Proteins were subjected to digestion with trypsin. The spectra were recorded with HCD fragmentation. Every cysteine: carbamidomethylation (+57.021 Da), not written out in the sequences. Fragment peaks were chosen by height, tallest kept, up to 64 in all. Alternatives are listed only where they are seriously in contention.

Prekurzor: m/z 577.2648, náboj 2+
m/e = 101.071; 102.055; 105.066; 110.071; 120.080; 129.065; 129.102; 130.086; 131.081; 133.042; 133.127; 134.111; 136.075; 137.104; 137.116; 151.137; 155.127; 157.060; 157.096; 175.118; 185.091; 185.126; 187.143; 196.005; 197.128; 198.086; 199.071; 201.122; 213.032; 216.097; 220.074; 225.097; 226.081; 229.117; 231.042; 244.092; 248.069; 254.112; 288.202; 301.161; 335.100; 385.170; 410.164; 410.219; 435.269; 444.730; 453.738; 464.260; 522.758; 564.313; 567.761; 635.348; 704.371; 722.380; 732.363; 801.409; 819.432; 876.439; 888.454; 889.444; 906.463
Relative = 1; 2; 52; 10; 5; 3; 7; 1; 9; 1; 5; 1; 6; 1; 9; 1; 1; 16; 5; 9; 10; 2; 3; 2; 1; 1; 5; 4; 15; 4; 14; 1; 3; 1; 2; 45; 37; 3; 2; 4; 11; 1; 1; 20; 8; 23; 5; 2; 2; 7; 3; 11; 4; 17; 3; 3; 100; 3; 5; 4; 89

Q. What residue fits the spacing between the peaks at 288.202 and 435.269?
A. The gap amounts to 147.067; the matching residue is phenylalanine (F) at residue mass 147.068.

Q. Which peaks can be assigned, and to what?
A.
y7: 819.432
y8: 906.463
b2: 248.069
y8-H2O++: 444.730
y7++: 410.219
y6: 722.380
a2: 220.074
y5: 635.348
b3: 335.100
int SP: 185.091
y1: 175.118
y3: 435.269
y4: 564.313
int SP-CO: 157.096
F immonium: 120.080
y8++: 453.738
y8-H2O: 888.454
y8-NH3: 889.444
y6-H2O: 704.371
y2: 288.202
E immonium: 102.055
C(cam) immonium: 133.042
int PSAE: 385.170

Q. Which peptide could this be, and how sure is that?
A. SCSPSAEFLR, 99%

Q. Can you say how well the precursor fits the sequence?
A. The error is -7.2 ppm relative to the theoretical m/z of 577.2690.